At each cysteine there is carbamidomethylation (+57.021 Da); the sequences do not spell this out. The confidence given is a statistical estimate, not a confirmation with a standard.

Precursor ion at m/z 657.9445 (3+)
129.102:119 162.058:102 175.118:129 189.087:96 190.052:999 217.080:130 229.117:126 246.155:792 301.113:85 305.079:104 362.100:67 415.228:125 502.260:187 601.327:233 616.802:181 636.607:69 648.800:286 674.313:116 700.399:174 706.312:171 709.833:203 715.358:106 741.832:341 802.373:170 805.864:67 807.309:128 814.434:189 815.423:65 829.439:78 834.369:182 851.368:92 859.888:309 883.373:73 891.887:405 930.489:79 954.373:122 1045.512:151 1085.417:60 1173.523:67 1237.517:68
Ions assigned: 175.118 y1 +R, 246.155 y2 +A, 648.800 y11++, 706.312 y12++ +D, 741.832 y13++ +A, 805.864 y14++ +Q, 834.369 y15++ +G, 891.887 y16++ +D, 190.052 b1 +[+42.0106]-M[+15.9949], 305.079 b2 +D, 362.100 b3 +G, 616.802 y11-CH4SO++, 674.313 y12-CH4SO++, 709.833 y13-CH4SO++, 802.373 y15-CH4SO++, 859.888 y16-CH4SO++, 883.373 y16-NH3++, 162.058 a1, 636.607 p-CH4SO+++, 229.117 int ID, 301.113 int DGQ
Ranked matches:
  [+42.0106]-M[+15.9949]DGQADGM[+15.9949]FIDRAEDAR 99%
Modified residues: acetylation on the N-terminus, oxidation on M1 and oxidation on M8; Mass error: +0.9 ppm; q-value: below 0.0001; Protein match: DNA replication licensing factor MCM3 (mcm-3, Q9XVR7); Order not fixed by the main ion series: G7-D15

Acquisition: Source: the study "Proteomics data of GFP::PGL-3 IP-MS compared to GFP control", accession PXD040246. The sample analysed here came from Caenorhabditis elegans. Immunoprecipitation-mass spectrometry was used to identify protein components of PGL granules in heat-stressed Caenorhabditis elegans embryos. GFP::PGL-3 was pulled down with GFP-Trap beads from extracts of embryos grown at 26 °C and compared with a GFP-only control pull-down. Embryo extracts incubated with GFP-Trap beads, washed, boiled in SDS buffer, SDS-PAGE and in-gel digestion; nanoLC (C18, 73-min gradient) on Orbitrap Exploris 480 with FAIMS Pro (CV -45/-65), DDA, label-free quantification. Sample details: material: embryos; treatment: heat stress (26 °C); extract: GFP-Trap immunoprecipitation. Protease: trypsin. Acquisition details: instrument Orbitrap Exploris 480, fragmentation HCD.